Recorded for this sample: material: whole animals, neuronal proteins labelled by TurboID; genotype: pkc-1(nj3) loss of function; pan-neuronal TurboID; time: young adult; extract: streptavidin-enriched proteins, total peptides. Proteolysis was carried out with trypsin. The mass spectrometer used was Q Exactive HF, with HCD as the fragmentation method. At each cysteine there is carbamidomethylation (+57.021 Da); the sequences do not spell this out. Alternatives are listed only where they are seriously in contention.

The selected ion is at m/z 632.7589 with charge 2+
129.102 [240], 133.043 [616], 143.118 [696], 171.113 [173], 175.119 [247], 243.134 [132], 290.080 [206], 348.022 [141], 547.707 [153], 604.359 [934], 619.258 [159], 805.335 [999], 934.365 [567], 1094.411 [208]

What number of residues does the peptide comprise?
The peptide has 11 residues.

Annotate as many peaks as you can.
175.119 y1 +R, 619.258 y5, 805.335 y7 +GE, 934.365 y8 +E, 1094.411 y9 +C, 547.707 y9²⁺, 171.113 b2 +GI, 143.118 a2, 290.080 int(CE), 133.043 immonium C(cam)

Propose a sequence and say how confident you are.
GICEGEEDAER
Confidence: almost certain

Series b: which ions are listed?
b2.

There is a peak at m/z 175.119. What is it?
The signal at m/z 175.119 is annotated y1: the last residue (R), charge 1+.

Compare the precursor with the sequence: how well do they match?
m/z calculated: 632.7591. Resulting error: -0.4 ppm.